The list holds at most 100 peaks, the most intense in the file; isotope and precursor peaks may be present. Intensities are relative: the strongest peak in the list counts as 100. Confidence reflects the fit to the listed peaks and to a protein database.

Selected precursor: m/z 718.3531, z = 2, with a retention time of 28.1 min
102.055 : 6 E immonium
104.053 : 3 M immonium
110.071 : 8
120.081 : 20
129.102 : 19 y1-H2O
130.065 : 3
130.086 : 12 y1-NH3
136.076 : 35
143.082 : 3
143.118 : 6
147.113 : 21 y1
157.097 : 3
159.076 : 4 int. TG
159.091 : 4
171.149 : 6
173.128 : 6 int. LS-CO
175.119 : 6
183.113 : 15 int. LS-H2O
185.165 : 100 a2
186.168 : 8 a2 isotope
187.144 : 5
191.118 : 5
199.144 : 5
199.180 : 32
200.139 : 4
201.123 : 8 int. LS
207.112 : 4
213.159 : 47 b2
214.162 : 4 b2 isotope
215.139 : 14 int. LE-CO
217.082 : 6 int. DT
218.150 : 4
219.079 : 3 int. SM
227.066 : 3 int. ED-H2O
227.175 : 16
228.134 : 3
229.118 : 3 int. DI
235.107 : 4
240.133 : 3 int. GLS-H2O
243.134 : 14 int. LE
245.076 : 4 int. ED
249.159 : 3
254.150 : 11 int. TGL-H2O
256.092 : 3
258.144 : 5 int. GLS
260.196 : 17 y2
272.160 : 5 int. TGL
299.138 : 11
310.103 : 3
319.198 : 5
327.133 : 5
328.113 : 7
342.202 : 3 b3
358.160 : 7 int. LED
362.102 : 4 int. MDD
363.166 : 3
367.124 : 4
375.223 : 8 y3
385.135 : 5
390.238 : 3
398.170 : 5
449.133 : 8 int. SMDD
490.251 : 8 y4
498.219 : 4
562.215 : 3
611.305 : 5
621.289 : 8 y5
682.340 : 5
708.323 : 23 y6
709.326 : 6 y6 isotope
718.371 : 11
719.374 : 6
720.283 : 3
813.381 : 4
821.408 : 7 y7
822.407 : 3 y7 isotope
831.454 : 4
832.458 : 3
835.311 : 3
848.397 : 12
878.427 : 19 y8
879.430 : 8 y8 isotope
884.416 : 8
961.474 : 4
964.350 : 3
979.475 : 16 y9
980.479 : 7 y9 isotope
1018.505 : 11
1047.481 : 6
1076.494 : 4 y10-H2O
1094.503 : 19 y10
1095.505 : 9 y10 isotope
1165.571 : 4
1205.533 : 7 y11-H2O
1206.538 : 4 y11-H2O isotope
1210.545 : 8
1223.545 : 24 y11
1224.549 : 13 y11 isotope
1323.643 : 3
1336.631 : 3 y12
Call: VLEDTGLSMDDIK (confidence 99%)
Modified residues: none | Chemical formula: C60H102N14O24S | Calculated mass: 1434.6912 Da | Precursor mass error: +0.3 ppm | Matched intensity: 62% | Protein: Beta-ketoacyl-[acyl-carrier-protein] synthase III (fabH, A3DDZ1)

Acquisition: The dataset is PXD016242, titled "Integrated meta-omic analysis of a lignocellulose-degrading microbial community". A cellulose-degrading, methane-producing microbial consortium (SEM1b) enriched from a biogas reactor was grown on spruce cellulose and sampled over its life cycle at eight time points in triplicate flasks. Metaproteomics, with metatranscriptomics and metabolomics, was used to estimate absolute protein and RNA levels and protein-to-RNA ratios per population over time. For digestion, trypsin was used. The fragmentation method was HCD, and the measurements were made on Q Exactive.